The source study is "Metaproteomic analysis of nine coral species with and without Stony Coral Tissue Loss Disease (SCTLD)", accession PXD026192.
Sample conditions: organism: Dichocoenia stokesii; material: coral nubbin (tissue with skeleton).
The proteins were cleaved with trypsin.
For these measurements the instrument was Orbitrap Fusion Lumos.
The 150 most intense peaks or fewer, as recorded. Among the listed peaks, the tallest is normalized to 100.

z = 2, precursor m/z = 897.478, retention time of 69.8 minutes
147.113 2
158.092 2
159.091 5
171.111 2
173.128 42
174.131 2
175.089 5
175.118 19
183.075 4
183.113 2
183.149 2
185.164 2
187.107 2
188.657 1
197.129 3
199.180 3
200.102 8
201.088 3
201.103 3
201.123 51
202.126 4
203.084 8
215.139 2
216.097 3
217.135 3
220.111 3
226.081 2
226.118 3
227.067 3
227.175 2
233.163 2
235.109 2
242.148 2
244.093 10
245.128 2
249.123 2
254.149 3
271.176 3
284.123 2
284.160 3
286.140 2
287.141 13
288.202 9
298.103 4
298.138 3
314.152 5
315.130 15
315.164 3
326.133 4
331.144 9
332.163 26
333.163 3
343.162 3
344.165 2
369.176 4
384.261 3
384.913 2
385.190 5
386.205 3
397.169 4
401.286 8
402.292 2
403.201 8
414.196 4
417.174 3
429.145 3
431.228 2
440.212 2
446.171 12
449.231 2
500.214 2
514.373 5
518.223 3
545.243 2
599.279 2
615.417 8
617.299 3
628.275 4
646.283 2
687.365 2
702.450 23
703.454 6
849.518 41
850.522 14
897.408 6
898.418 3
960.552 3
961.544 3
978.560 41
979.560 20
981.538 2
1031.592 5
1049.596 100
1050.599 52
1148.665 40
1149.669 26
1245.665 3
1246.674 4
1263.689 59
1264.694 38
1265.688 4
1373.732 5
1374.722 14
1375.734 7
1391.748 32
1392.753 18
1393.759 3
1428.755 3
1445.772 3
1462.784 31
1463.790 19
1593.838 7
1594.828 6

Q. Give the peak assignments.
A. 175.118 y(1)+ +R, 288.202 y(2)+ +L, 401.286 y(3)+ +L, 514.373 y(4)+ +L, 615.417 y(5)+ +T, 702.450 y(6)+ +S, 849.518 y(7)+ +F, 978.560 y(8)+ +E, 1049.596 y(9)+ +A, 1148.665 y(10)+ +V, 1263.689 y(11)+ +D, 1391.748 y(12)+ +Q, 1462.784 y(13)+ +A, 1593.838 y(14)+ +M, 201.123 b(2)+ +SL, 332.163 b(3)+ +M, 403.201 b(4)+ +A, 646.283 b(6)+ +QD, 158.092 y(1)-NH3+, 271.176 y(2)-NH3+, 384.261 y(3)-NH3+, 960.552 y(8)-H2O+, 1031.592 y(9)-H2O+, 1246.674 y(11)-NH3+, 1373.732 y(12)-H2O+, 1374.722 y(12)-NH3+, 1445.772 y(13)-NH3+, 183.113 b(2)-H2O+, 314.152 b(3)-H2O+, 385.190 b(4)-H2O+, 628.275 b(6)-H2O+, 173.128 a(2)+, 171.111 internal-VA, 175.089 internal-MA-CO, 183.075 internal-AE-H2O, 197.129 internal-TL-H2O, 199.180 internal-LL-CO, 200.102 internal-AQ, 201.088 internal-AE, 203.084 internal-MA, 215.139 internal-TL, 216.097 internal-QD-CO, 227.175 internal-LL, 235.109 internal-FS, 244.093 internal-QD, 286.140 internal-DVA, 315.130 internal-AQD, 331.144 internal-MAQ, 343.162 internal-QDV, 414.196 internal-AQDV, 446.171 internal-MAQD, 174.131 a(2)+ iso1, 201.103 internal-AQ iso1, 202.126 b(2)+ iso1, 402.292 y(3)+ iso1, 703.454 y(6)+ iso1, 850.522 y(7)+ iso1, 979.560 y(8)+ iso1, 1050.599 y(9)+ iso1, 1149.669 y(10)+ iso1, 1264.694 y(11)+ iso1, 1265.688 y(11)+ iso2, 1375.734 y(12)-NH3+ iso1, 1392.753 y(12)+ iso1, 1393.759 y(12)+ iso2, 1463.790 y(13)+ iso1

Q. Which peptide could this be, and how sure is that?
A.
  SLMAQDVAEFSTLLLR	0.99

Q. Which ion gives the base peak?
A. For m/z 1049.596, the assignment is y(9)+: the last 9 residues (AEFSTLLLR), charge 1+.